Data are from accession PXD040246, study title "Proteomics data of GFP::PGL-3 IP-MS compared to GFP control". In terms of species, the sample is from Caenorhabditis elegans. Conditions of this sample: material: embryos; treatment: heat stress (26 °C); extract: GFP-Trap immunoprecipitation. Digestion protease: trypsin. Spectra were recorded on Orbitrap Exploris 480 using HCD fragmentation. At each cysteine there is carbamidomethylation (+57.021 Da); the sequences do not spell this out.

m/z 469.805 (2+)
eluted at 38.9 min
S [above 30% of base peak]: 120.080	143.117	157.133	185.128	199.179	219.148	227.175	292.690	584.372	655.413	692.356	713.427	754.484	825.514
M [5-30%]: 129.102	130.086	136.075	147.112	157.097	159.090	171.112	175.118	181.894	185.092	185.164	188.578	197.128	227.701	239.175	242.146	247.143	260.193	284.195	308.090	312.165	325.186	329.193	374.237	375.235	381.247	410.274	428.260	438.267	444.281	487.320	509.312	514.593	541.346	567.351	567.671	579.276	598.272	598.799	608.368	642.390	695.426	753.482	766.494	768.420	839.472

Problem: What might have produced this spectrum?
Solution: LAVAPINIK (prob. 0.99)

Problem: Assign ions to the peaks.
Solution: 129.10 y(1)-H2O; 130.09 y(1)-NH3; 147.11 y(1); 157.13 a(2); 185.13 b(2); 260.19 y(2); 284.20 b(3); 292.69 y(5)²⁺; 325.19 int(PIN); 374.24 y(3); 381.25 int(VAPI); 438.27 int(PINI); 487.32 y(4); 567.35 y(5)-NH3; 584.37 y(5); 655.41 y(6); 754.48 y(7); 825.51 y(8)

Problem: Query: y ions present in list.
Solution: y1, y2, y3, y4, y5, y6, y7 and y8.

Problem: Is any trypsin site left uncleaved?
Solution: No missed cleavages.

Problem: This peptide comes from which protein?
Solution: Vacuolar protein sorting-associated protein 13 (vps-13a, Q94010), residues 574 to 582.

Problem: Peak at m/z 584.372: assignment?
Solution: Identity of m/z 584.372: y(5) - the last 5 residues (PINIK), charge 1+.